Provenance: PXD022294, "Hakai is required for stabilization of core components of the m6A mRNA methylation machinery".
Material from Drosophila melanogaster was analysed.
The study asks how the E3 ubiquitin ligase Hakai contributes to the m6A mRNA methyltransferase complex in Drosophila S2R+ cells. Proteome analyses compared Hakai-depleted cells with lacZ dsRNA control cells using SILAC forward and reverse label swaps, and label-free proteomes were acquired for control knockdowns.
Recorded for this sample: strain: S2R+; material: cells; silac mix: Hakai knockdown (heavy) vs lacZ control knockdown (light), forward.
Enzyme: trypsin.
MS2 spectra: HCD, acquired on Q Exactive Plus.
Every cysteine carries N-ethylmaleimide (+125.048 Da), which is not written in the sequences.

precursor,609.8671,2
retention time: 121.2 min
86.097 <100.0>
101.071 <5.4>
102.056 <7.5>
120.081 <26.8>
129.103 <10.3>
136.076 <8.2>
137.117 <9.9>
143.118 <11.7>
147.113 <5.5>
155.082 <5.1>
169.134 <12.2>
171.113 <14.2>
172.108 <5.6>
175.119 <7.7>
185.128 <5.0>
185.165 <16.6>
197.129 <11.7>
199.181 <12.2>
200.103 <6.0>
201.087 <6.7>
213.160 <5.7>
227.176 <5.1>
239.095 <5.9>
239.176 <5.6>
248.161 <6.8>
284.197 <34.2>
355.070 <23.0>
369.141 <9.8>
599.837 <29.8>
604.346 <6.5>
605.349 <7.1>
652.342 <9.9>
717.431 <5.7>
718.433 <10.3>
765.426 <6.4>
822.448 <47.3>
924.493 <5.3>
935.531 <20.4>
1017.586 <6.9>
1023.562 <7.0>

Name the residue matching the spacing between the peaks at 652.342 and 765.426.
The gap amounts to 113.084; the matching residue is leucine or isoleucine (L/I) at residue mass 113.084.

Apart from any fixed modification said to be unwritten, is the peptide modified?
None to report.

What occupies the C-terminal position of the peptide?
R, arginine.

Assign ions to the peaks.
{"175.12": "y1 +R", "652.34": "y5", "765.43": "y6 +L", "822.45": "y7 +G", "935.53": "y8 +I", "171.11": "b2 +GI", "284.20": "b3 +I", "143.12": "a2", "199.18": "int II-CO", "227.18": "int II", "86.10": "immonium L/I", "101.07": "immonium Q", "120.08": "immonium F"}

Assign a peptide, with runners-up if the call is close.
GIIIGLTQFTR (prob. 99%)